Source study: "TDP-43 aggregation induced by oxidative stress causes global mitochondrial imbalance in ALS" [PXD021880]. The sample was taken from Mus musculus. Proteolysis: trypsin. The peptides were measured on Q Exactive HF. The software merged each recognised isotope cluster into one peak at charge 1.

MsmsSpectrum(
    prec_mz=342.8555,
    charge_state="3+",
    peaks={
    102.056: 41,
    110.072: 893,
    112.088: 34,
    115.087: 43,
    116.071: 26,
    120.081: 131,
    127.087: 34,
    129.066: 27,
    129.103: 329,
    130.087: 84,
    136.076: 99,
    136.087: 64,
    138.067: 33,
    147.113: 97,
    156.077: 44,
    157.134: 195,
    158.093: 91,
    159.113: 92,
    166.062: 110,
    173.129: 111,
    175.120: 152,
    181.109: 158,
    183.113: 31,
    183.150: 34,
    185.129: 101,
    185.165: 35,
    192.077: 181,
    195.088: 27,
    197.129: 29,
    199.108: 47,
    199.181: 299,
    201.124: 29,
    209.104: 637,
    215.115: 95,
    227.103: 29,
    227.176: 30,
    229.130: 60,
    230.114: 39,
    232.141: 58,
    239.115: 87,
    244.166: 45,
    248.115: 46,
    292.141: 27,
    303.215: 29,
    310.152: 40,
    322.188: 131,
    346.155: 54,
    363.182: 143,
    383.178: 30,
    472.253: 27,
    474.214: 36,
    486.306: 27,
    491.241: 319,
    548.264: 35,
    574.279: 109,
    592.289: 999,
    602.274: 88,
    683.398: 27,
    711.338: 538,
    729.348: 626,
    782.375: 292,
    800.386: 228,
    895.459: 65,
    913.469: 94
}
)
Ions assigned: 175.12 (y1 +R); 363.18 (y2 +M[Carbamidomethyl]); 491.24 (y3 +Q); 592.29 (y4 +T); 729.35 (y5 +H); 800.39 (y6 +A); 913.47 (y7 +I); 227.18 (b2 +II); 158.09 (y1-NH3); 346.16 (y2-NH3); 474.21 (y3-NH3); 574.28 (y4-H2O); 711.34 (y5-H2O); 782.38 (y6-H2O); 895.46 (y7-H2O); 199.18 (a2); 157.13 (IA-CO internal); 181.11 (AH-CO internal); 185.13 (IA internal); 209.10 (AH internal); 230.11 (TQ internal); 239.12 (HT internal); 292.14 (AHT-H2O internal); 310.15 (AHT internal); 322.19 (IAH internal); 110.07 (immonium H); 112.09 (immonium R-NH3)
Best hit: IIAHTQM[Carbamidomethyl]R - fair